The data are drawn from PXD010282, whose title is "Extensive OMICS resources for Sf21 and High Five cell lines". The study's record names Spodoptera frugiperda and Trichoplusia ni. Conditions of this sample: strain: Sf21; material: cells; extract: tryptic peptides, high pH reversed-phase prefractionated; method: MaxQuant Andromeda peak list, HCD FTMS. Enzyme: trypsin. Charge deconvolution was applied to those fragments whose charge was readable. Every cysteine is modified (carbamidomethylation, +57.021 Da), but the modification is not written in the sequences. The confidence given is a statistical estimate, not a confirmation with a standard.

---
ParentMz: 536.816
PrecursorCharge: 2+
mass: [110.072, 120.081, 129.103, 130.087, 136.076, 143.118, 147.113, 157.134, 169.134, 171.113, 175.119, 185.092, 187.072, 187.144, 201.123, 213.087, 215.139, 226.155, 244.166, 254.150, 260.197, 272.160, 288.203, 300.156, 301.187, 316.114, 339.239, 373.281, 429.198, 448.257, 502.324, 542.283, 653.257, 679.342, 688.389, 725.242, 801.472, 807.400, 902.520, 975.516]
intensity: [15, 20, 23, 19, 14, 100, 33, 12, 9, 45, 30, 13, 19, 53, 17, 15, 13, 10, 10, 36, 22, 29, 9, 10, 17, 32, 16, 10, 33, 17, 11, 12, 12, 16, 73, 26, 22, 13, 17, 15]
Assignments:
  147.113 y(1)
  260.197 y(2)
  373.281 y(3)
  902.520 y(8)
  171.113 b(2)
  300.156 b(3)
  429.198 b(4)
  542.283 b(5)
  129.103 y(1)-H2O
  130.087 y(1)-NH3
  143.118 a(2)
  272.160 a(3)
Hits: {"AVEELSALLK": "99%"}
PTMs: none
Calculated mass: 1071.6176 Da
Intensity explained: 38%
Cleavages seen: 7 of 9